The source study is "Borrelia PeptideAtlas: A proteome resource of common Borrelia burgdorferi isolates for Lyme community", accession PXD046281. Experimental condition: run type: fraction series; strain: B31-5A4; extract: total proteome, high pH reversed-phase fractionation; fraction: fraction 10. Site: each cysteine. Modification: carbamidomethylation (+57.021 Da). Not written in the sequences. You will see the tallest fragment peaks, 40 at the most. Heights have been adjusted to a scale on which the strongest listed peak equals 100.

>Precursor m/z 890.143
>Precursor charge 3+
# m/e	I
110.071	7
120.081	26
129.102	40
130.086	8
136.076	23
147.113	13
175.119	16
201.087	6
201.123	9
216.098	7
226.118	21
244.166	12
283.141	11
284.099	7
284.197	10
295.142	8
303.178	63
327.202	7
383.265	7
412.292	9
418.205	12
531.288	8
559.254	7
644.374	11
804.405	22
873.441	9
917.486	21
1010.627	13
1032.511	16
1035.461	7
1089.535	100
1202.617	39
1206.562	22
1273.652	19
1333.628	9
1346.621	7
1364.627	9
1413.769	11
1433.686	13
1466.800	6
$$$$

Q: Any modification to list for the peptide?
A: None to report.

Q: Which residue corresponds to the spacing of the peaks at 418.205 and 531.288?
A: Subtraction gives 113.083, which matches the residue mass of leucine or isoleucine (L/I) (113.084).

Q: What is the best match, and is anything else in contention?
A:
  IKGLLVESLGPQCAIGDLCLIDQR (confidence 0.99)

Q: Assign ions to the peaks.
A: 175.119 -> y1 | 201.123 -> int(SL) | 226.118 -> int(PQ) | 283.141 -> int(GPQ) | 284.197 -> int(GLL) | 303.178 -> y2 | 383.265 -> int(GLLV) | 412.292 -> b4 | 418.205 -> y3 | 531.288 -> y4 | 644.374 -> y5 | 804.405 -> y6 | 917.486 -> y7 | 1010.627 -> b10 | 1032.511 -> y8 | 1089.535 -> y9 | 1202.617 -> y10 | 1273.652 -> y11 | 1433.686 -> y12 | 1466.800 -> b14

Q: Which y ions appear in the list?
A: y1, y2, y3, y4, y5, y6, y7, y8, y9, y10, y11 and y12.

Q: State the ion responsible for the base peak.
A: m/z 1089.535 represents y9, namely the last 9 residues (GDLCLIDQR), charge 1+.

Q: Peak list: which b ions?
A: b4, b10 and b14.

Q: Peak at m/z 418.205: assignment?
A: The peak at m/z 418.205 belongs to y3, i.e. the last 3 residues (DQR), charge 1+.